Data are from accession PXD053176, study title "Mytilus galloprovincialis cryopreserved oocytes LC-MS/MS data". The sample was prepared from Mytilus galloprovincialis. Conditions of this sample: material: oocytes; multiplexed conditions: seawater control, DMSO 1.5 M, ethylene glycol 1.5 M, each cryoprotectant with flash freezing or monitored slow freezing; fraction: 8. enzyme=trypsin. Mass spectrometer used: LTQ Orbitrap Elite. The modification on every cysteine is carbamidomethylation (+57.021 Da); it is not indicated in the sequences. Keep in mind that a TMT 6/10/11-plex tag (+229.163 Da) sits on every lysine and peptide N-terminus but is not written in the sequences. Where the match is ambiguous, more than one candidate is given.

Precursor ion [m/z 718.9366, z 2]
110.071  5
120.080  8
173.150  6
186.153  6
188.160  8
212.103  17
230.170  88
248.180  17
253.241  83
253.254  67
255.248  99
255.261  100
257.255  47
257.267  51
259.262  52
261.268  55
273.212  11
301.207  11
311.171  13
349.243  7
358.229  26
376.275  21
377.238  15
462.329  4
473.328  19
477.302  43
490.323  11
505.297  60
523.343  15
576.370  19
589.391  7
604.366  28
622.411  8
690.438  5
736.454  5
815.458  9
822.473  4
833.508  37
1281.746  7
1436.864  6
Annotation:
  376.275 y1
  523.343 y2
  622.411 y3
  736.454 y4
  833.508 y5
  301.207 b1
  358.229 b2
  505.297 b3
  604.366 b4
  815.458 b6
  273.212 a1
  477.302 a3
  576.370 a4
  1436.864 prec
  311.171 internal-VPN
  120.080 imm F
  230.170 whole tag
Proposed peptide: AGFVPNVFK
Conf.: confident, 99%
Formula: C64[13C]8H111N13[15N]2O15
Error: -0.5 ppm
Share of listed intensity explained: 37%
Bond coverage: 8 of 8
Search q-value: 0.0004
Source protein: Carboxymuconolactone decarboxylase-like domain-containing protein (MGAL_10B070624, A0A8B6BZB6)
Position in protein: 68-76
Measured neutral mass: 1435.859 Da
Residues the ladder does not order: none